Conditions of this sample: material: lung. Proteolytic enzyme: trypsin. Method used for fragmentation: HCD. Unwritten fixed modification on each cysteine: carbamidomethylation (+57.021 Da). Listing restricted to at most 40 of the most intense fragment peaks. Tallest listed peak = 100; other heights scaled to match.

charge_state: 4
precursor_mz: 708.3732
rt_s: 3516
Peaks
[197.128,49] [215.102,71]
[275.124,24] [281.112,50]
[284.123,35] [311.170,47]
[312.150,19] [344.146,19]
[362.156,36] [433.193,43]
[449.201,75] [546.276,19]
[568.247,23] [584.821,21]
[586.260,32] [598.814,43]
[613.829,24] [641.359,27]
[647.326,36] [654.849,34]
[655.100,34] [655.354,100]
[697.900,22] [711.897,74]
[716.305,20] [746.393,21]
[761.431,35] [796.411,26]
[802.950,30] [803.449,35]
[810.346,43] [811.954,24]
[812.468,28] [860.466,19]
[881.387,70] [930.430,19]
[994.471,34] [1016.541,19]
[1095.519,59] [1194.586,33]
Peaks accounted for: 655.354 [y23++++ 2nd isotope] | 449.201 [y4] | 215.102 [b2] | 881.387 [y8] | 1095.519 [y10] | 281.112 [y2] | 311.170 [int(PVN)] | 433.193 [int(ASHH)] | 810.346 [y7] | 362.156 [int(SHH)] | 284.123 [int(PAD)] | 654.849 [y23++++] | 655.100 [y23++++ isotope] | 994.471 [y9] | 1194.586 [y11] | 586.260 [y5] | 568.247 [y5-H2O] | 344.146 [int(SHH-H2O)]
Putative peptide: VDPVNFKLLSHCLLVTLASHHPADF
ID confidence: 90%
Other contenders: -
Modified residues: only the fixed ones; Formula: C130H200N34O35S; Precursor error: +0.0 ppm; Backbone bonds with an ion: 9 of 24; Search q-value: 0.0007; Neutral mass: 2829.464 Da; Cleavage: one end was not made by the enzyme; Order not fixed by the main ion series: V1-D2, P3-L14, S19-H20, P22-A23, D24-F25